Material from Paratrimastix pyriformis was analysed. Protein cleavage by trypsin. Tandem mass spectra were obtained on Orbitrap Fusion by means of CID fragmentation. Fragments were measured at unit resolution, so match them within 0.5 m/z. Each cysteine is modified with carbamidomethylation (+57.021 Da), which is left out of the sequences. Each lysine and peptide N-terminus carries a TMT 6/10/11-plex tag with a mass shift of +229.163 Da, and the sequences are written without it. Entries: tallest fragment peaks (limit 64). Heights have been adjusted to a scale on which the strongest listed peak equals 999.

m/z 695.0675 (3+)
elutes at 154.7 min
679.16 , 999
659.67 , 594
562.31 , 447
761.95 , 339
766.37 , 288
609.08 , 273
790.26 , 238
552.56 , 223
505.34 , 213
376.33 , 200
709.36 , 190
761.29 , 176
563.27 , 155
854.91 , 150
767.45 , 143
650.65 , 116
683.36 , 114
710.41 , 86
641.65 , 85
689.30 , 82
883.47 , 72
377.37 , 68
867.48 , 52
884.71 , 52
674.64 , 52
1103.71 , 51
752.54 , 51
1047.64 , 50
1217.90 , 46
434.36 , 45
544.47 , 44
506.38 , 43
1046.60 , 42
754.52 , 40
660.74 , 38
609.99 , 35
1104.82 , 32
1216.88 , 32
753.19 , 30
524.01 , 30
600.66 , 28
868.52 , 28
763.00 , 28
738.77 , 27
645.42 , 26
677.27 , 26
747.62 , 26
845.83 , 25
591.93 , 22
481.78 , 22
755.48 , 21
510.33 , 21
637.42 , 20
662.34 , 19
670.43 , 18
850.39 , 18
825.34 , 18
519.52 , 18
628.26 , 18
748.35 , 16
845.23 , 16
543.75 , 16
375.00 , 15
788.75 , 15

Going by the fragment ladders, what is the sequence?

Precursor at m/z 695.0675 and 3+, hence neutral mass 2082.181 Da.

The y ions, taken from the C-terminus, build up from water plus a proton (19.018):
y1 376.33: +357.31 = K(+229.16)
y2 505.34: +129.01 = E
y3 562.31: +56.97 = G
y4 709.36: +147.05 = F
y5 766.37: +57.01 = G
y6 867.48: +101.11 = T
Step from the final y ion to the whole peptide (MH+): 1215.71 = a gap of unknown composition

b ions read from the N-terminal end; the starting point is a proton (1.007):
b ion 754.52: +753.51 = a gap of unknown composition
b ion 883.47: +128.95 = E
b ion 1046.60: +163.13 = Y
b ion 1103.71: +57.11 = G

Joining the ladders at b 1103.71 and y 867.48: 113.01 = L/I

Sequence with mass gaps: <753.51>EYGLTGFGEK. Leu and Ile weigh the same, so both are written L.

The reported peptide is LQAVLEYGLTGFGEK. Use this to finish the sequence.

- [+229.1629]-LQAVL: calculated 753.495, observed 753.51
Its calculated mass is 2082.177 Da, and the precursor gives 2082.181.

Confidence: 99%
Ion assignments: y1 at 376.33; y1 M+1 at 377.37; y6^2 at 434.36; y7-H2O^2 at 481.78; y2 at 505.34; y2 M+1 at 506.38; b7^2 at 524.01; b8^2 at 552.56; y3 at 562.31; y3 M+1 at 563.27; b9^2 at 609.08; b10-H2O^2 at 650.65; b10^2 at 659.67; b11-H2O^2 at 679.16; precursor-H2O^3 at 689.30; y4 at 709.36; y4 M+1 at 710.41; b12-H2O^2 at 752.54; b5 at 754.52; b5 M+1 at 755.48; b12^2 at 761.29; y5 at 766.37; y5 M+1 at 767.45; b13^2 at 790.26; b14^2 at 854.91; y6 at 867.48; y6 M+1 at 868.52; b6 at 883.47; b7 at 1046.60; b8 at 1103.71; b8 M+1 at 1104.82